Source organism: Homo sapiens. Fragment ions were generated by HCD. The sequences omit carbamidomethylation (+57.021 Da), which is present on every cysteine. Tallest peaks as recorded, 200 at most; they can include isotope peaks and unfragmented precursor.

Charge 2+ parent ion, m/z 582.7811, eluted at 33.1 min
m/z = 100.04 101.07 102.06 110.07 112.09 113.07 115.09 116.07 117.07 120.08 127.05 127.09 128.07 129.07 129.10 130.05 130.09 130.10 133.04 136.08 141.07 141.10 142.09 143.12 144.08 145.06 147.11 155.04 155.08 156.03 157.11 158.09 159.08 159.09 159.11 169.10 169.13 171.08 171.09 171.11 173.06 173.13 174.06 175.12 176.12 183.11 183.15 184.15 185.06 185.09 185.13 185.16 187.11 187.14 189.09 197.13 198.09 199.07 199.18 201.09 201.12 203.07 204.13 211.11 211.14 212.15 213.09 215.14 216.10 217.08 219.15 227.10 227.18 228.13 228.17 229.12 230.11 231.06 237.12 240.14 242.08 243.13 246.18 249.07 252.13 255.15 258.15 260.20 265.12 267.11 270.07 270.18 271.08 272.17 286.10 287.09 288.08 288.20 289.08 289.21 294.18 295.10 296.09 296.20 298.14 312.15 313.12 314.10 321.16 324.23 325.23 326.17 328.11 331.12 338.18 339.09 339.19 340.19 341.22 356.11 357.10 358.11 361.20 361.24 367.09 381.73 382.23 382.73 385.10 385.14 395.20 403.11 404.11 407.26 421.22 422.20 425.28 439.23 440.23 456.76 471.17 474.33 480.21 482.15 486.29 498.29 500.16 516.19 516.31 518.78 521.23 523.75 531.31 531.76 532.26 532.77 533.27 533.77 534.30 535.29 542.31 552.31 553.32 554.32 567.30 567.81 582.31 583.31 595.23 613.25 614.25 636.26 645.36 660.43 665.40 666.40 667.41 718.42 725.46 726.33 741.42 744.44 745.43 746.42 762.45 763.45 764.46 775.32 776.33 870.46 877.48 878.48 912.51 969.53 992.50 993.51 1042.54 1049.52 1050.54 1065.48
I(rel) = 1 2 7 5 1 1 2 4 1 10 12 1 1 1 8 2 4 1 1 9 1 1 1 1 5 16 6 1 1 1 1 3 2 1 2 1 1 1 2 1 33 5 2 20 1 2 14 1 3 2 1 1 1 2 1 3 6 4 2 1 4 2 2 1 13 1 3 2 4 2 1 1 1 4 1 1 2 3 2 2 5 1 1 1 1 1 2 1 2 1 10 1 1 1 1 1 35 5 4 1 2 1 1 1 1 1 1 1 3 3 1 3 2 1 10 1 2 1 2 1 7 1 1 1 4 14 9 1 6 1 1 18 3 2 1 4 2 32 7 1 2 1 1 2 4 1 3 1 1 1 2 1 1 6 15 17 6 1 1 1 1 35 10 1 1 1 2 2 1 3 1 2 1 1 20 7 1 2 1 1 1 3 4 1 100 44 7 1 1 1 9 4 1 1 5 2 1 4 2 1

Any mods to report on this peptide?
Yes; deamidation on N1.

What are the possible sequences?
N[Deamidated]GDDPLLTYR
Probability: 99%

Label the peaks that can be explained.
762.45 (y6), 763.45 (y6 13C), 552.31 (y4), 288.08 (b3), 173.06 (b2), 439.23 (y3), 665.40 (y5), 175.12 (y1), 403.11 (b4), 145.06 (a2), 381.73 (y6²⁺), 183.15 (int PL-CO), 211.14 (int PL), 338.18 (y2), 270.07 (b3-H2O), 553.32 (y4 13C), 136.08 (Y immonium), 877.48 (y7), 382.23 (y6²⁺ 13C), 666.40 (y5 13C), 764.46 (y6 13C2), 440.23 (y3 13C), 385.10 (b4-H2O), 992.50 (y8), 878.48 (y7 13C), 289.08 (b3 13C), 1049.52 (y9), 745.43 (y6-NH3), 422.20 (y3-NH3), 321.16 (y2-NH3), 231.06 (int DD), 326.17 (int DPL), 213.09 (int DP), 613.25 (b6), 500.16 (b5), 158.09 (y1-NH3), 404.11 (b4 13C), 197.13 (int LT-H2O), 324.23 (int PLL), 744.44 (y6-H2O), 215.14 (int LT), 993.51 (y8 13C), 187.14 (int LT-CO), 185.09 (int DP-CO), 237.12 (int TY-CO), 203.07 (int DD-CO), 339.19 (y2 13C), 482.15 (b5-H2O), 265.12 (int TY), 328.11 (int DDP), 199.18 (int LL-CO), 425.28 (int PLLT), 174.06 (b2 13C), 184.15 (int PL-CO 13C), 534.30 (y4-H2O), 227.18 (int LL), 212.15 (int PL 13C), 535.29 (y4-NH3), 112.09 (R-NH3 immonium), 595.23 (b6-H2O), 554.32 (y4 13C2), 421.22 (y3-H2O), 614.25 (b6 13C), 382.73 (y6²⁺ 13C2), 667.41 (y5 13C2), 726.33 (b7), 156.03 (b2-NH3), 746.42 (y6-NH3 13C), 155.04 (b2-H2O), 271.08 (b3-H2O 13C), 340.19 (y2 13C2), 157.11 (y1-H2O), 385.14 (int GDDP), 176.12 (y1 13C)

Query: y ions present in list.
y1, y2, y3, y4, y5, y6, y7, y8 and y9.

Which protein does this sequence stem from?
Prelamin-A/C (LMNA, P02545), residues 473 to 482.